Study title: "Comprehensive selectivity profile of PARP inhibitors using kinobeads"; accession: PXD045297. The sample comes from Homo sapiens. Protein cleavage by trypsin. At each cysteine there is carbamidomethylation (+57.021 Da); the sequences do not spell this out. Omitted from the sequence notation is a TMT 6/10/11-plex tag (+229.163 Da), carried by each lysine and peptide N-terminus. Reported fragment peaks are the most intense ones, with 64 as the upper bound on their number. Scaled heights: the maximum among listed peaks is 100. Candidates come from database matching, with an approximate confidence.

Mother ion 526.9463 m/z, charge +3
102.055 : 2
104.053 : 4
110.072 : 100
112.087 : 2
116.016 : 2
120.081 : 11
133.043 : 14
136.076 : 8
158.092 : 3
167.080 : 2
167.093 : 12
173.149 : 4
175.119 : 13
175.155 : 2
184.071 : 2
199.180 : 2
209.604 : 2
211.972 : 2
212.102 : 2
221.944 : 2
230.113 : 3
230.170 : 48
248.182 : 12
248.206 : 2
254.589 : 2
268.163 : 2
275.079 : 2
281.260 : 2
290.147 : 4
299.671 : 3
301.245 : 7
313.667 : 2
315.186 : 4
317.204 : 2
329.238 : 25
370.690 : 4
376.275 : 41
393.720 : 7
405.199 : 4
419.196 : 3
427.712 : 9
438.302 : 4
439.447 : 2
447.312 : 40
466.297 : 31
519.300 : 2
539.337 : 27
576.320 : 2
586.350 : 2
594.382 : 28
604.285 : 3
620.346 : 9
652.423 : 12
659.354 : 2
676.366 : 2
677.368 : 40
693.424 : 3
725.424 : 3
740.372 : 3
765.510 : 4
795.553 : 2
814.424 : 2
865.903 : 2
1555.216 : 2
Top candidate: VHCNNMFAK
Estimated probability: 99%
Modifications: only the fixed ones; Theoretical neutral mass: 1577.8212 Da; Intensity explained: 62%; Cleavages seen: 8 of 8; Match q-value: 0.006; Protein match: Discoidin domain-containing receptor 2 (DDR2, Q16832); Protein's organism: Homo sapiens; Order taken from the database: none
Ions assigned: 110.072 Imm-H, 230.170 intact tag, 376.275 y(1), 447.312 y(2), 466.297 b(2), 594.382 y(3), 329.238 b(1), 133.043 Imm-C(cam), 120.081 Imm-F, 427.712 b(5)++, 301.245 a(1), 104.053 Imm-M, 438.302 a(2), 370.690 b(4)++, 740.372 b(4), 725.424 y(4), 419.196 b(5)-NH3++, 313.667 b(3)++, 275.079 CN internal